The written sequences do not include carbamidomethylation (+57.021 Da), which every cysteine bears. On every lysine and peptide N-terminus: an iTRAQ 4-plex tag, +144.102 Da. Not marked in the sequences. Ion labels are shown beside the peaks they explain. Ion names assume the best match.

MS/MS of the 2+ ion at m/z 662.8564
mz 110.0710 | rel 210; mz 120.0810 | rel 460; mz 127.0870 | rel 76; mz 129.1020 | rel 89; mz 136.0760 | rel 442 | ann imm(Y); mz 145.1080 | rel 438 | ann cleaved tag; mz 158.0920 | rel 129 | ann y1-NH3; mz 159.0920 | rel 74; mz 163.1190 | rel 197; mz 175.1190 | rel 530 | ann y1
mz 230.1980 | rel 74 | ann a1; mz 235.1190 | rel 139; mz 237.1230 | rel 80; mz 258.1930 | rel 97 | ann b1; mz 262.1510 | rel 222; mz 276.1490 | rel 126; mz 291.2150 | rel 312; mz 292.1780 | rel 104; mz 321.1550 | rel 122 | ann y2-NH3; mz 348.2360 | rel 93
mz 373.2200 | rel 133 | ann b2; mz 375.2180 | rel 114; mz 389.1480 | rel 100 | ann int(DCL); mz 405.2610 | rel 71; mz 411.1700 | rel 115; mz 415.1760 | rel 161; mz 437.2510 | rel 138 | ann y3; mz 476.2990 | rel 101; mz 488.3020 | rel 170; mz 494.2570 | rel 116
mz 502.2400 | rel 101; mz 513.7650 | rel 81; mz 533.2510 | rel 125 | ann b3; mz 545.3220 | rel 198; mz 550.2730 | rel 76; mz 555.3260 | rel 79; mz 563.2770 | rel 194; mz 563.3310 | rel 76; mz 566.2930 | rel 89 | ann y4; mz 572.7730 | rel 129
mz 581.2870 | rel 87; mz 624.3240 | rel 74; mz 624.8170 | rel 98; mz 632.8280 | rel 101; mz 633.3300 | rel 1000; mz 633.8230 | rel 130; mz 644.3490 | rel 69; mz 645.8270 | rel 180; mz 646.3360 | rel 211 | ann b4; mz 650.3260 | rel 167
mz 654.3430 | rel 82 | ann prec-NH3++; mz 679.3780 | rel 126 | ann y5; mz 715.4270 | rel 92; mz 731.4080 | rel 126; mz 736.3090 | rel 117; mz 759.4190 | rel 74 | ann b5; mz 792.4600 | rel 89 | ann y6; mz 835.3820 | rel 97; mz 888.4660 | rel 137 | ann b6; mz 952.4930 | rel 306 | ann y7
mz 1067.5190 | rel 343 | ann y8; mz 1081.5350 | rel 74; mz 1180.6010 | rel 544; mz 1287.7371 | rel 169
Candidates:
1) LDCLIEVYR: 99%
PTMs: only the fixed ones
Calculated mass: 1323.6979 Da
Matched intensity: 35%
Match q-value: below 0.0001
From protein: Phosphatidylinositol N-acetylglucosaminyltransferase subunit H (Pigh, Q5M9N4)
Location: 164-172
Taxon: Mus musculus
Observed mass: 1323.698 Da

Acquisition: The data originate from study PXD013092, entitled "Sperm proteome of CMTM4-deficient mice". The sample was taken from Mus musculus. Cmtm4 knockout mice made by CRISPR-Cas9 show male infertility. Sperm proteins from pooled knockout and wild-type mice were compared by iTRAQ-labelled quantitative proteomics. enzyme=trypsin. The instrument was Q Exactive.